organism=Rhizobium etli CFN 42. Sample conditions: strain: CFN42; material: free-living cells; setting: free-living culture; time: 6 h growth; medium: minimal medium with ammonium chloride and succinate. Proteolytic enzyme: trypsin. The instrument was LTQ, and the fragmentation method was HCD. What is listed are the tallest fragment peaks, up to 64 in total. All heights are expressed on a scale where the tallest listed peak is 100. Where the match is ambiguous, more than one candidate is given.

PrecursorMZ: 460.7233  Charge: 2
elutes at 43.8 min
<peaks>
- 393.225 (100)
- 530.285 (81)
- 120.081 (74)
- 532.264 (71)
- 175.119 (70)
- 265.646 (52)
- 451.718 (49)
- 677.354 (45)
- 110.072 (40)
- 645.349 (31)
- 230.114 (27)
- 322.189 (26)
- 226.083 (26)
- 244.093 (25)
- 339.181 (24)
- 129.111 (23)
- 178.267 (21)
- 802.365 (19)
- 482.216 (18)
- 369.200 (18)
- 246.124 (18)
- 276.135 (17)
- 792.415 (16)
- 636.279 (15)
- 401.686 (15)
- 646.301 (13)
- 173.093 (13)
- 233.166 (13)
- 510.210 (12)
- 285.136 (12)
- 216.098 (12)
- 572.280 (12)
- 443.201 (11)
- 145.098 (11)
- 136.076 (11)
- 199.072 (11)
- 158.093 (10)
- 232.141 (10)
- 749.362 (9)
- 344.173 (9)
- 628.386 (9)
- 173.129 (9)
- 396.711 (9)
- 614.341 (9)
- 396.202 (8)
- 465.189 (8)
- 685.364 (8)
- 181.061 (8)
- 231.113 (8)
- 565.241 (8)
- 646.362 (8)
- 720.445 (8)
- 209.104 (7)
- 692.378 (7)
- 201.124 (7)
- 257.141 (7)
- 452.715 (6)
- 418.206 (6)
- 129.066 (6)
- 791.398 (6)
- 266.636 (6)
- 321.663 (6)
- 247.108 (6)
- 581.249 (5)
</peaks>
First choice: ENFHAFR [high]
Modifications: none
Theoretical neutral mass: 919.4300 Da
Error: +2.2 ppm
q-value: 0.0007
Organism: Rhizobium etli
Neutral mass: 919.432 Da
Identified fragments:
- 175.119: y1
- 322.189: y2
- 393.225: y3
- 530.285: y4
- 265.646: y4²⁺
- 677.354: y5
- 339.181: y5²⁺
- 791.398: y6
- 396.202: y6²⁺
- 244.093: b2
- 158.093: y1-NH3
- 226.083: b2-H2O
- 510.210: b4-H2O
- 581.249: b5-H2O
- 216.098: a2
- 451.718: parent-H2O²⁺
- 209.104: int(HA)
- 257.141: int(FH-CO)
- 285.136: int(FH)
- 110.072: imm. H
- 120.081: imm. F